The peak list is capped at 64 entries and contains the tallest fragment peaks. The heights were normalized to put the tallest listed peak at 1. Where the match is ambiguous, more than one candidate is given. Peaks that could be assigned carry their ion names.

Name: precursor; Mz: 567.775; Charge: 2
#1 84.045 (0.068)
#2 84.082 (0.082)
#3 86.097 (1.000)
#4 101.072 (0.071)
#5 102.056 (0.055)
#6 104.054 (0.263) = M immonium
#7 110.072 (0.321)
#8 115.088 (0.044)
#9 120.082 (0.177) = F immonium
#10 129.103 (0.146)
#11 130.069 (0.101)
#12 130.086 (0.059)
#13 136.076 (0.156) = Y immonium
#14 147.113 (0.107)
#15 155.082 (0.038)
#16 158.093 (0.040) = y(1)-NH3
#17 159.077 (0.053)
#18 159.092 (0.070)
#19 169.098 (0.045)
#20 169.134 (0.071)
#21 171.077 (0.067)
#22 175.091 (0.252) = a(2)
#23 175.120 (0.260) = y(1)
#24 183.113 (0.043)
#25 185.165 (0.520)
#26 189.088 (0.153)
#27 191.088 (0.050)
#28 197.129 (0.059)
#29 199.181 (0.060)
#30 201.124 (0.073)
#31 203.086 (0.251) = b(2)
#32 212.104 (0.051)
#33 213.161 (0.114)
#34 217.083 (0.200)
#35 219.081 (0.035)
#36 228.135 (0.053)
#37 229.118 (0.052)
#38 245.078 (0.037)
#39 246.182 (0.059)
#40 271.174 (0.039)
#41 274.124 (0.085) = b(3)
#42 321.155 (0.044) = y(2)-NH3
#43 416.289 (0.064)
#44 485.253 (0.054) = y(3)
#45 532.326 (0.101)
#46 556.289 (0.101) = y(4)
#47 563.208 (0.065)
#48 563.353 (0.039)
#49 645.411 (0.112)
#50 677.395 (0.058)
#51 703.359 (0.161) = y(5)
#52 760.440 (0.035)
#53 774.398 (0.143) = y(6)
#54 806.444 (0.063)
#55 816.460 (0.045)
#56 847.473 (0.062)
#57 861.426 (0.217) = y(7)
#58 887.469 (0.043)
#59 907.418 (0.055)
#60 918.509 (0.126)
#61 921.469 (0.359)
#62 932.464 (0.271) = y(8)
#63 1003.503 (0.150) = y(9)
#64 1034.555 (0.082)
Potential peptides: {"MAASAFAFYR": 0.99}
PTMs: none
Molecular formula: C53H75N13O13S
Monoisotopic mass: 1133.5328 Da
Matched intensity: 33%
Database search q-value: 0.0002
Protein's organism: Streptomyces rimosus
Measured neutral mass: 1133.535 Da
Order not shown by the fragments: F8-Y9

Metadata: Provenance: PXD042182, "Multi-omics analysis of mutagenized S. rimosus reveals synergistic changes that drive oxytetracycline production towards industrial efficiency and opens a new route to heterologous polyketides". The biological source of the sample is Streptomyces rimosus subsp. rimosus. Conditions of this sample: material: cells. The proteins underwent trypsin digestion. Spectrometer: Q Exactive HF. Multiply charged fragments may be listed at their singly charged m/z, since the data were charge-deconvoluted.